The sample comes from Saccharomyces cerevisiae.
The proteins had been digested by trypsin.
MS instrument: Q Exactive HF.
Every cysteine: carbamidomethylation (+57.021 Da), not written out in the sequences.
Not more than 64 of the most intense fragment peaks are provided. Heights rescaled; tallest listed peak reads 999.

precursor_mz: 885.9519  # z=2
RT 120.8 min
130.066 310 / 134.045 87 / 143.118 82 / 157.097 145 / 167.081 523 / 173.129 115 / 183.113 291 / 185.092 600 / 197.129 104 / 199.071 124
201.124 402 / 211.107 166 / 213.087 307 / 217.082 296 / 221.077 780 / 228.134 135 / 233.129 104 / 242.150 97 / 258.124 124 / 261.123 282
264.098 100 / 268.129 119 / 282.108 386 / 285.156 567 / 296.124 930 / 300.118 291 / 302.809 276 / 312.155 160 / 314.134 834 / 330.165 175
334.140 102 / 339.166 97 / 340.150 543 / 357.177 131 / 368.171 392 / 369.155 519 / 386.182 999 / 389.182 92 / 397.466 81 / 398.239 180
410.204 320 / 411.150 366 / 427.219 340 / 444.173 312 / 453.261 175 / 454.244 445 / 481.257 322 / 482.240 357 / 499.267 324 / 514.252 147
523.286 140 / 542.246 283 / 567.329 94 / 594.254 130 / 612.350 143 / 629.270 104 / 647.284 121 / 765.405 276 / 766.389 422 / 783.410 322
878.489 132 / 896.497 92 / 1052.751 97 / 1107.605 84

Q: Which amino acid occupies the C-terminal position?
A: Residue: aspartate (D).

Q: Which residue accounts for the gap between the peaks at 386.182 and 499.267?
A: Measured gap 113.085 versus residue mass 113.084: a match to leucine or isoleucine (L/I).

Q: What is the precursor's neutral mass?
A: Mass (neutral) 1769.889 Da, computed as (m/z − 1.00728) × 2.

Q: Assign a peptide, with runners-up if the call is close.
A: QWAIINGIIDPSELSD
Assignment confidence: very high

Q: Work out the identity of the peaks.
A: 134.05 [y1] | 221.08 [y2] | 282.11 [internal DPS-H2O] | 285.16 [internal ING] | 296.12 [internal PSE-H2O] | 300.12 [internal DPS] | 312.16 [internal SEL-H2O] | 314.13 [internal PSE] | 330.17 [internal SEL] | 368.17 [b3-H2O] | 369.16 [b3-NH3] | 386.18 [b3] | 398.24 [internal IING] | 427.22 [internal PSEL] | 481.26 [b4-H2O] | 482.24 [b4-NH3] | 499.27 [b4] | 514.25 [internal PSELS] | 612.35 [b5] | 629.27 [y6-H2O] | 647.28 [y6] | 765.41 [b7-H2O] | 766.39 [b7-NH3] | 783.41 [b7] | 878.49 [b8-H2O] | 896.50 [b8]

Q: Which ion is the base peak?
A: The ion at m/z 386.182 is b3, corresponding to the first 3 residues (QWA), charge 1+.

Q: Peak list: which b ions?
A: b3, b4, b5, b7 and b8.

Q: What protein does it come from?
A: D-arabinono-1,4-lactone oxidase (ALO1, P54783), residues 511 to 526.